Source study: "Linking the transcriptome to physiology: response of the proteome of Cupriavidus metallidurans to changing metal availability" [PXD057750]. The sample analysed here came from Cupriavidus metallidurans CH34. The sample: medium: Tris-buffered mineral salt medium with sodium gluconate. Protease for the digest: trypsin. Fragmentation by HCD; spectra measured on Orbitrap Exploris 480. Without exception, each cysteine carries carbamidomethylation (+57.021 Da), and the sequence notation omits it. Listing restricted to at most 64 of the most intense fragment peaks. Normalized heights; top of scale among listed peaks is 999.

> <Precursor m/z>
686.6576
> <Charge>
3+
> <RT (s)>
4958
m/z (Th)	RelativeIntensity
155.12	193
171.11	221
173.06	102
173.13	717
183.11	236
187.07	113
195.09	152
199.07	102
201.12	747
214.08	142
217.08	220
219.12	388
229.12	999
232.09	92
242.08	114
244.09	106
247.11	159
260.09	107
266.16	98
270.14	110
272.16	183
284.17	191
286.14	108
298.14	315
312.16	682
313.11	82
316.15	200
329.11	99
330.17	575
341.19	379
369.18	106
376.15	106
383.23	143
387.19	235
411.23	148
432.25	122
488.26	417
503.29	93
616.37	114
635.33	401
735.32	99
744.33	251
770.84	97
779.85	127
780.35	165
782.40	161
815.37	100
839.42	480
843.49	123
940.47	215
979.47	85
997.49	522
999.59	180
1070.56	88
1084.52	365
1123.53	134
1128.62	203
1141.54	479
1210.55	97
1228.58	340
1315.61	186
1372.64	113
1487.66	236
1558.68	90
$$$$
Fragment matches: b2 (229.12), a2 (201.12), b3-H2O (312.16), b3 (330.17), y9 (997.49), y7 (839.42), y11 (1141.54), y4 (488.26), y5 (635.33), y3 (341.19), y10 (1084.52), y12 (1228.58), int. DTV-H2O (298.14), y15++ (744.33), y15 (1487.66), int. DTVA (387.19), int. VA (171.11), int. DT (217.08), y8 (940.47), int. DTV (316.15), y2 (284.17), y13 (1315.61), int. TVA (272.16), y16++ isotope (780.35), y6 (782.40), int. GH (195.09), b4-H2O (411.23), int. GSS-H2O (214.08), y11-H2O (1123.53), y16++ (779.85), int. N(deam)GS-H2O (242.08), y14 (1372.64), int. AN(deam) (187.07), int. N(deam)GS (260.09), int. AN(deam)G (244.09), int. N(deam)G (173.06), int. DT-H2O (199.07), y17++ (815.37), y15-H2O++ (735.32), y2-H2O (266.16), y12-H2O (1210.55), y16-H2O++ (770.84), int. GSS (232.09), y16 (1558.68), y9-H2O (979.47)
ID: IDTVAAN(deam)GSSGSGTGFFFGHK
Assignment confidence: confident, 98%
Competing matches: none in contention
PTMs: deamidation on N7 | Chemical formula: C91H132N24O31 | Calculated mass: 2056.9490 Da | Error: +0.9 ppm | Share of listed intensity explained: 77% | Bonds covered: 18 of 20 | Protein: Serine protease (Rmet_0847, Q1LQ43) | Order not shown by the fragments: I1-D2, H20-K21